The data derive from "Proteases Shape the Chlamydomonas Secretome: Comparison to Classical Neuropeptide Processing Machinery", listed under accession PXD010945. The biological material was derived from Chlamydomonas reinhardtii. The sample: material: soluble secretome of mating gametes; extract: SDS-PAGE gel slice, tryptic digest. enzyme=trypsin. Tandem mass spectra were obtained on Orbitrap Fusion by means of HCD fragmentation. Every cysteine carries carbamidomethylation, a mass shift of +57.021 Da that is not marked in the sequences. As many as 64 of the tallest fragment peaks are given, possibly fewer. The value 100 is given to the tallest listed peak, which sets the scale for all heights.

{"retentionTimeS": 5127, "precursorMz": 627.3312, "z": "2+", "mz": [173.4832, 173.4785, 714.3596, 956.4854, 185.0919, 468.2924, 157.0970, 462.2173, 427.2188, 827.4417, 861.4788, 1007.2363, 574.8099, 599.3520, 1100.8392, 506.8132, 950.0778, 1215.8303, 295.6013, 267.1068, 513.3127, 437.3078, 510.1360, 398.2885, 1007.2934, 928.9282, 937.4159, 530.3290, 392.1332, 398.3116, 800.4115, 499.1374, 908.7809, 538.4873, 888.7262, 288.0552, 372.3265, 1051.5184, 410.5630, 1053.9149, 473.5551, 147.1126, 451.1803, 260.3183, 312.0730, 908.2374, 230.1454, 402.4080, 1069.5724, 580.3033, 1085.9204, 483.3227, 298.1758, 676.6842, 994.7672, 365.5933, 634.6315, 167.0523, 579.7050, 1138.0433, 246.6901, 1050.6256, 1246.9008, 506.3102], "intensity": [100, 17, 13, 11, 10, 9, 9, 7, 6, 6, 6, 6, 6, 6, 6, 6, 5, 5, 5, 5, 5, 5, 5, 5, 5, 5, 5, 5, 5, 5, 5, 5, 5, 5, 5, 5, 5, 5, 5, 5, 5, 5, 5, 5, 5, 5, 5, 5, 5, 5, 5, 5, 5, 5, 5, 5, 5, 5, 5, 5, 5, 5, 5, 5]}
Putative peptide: SPLEIMDHALK (very strong)
Molecular formula: C55H92N14O17S
Calculated mass: 1252.6486 Da
Precursor error: -0.6 ppm
Share of listed intensity explained: 20%
Observed mass: 1252.648 Da
Stretches of unproven order: S1-P2, M6-D7, A9-L10
Assignments: 147.1126 -> y1 | 157.0970 -> a2 | 185.0919 -> b2 | 298.1758 -> b3 | 427.2188 -> b4 | 462.2173 -> b8++ | 468.2924 -> y4 | 574.8099 -> y10-H2O++ | 714.3596 -> y6 | 827.4417 -> y7 | 956.4854 -> y8 | 1069.5724 -> y9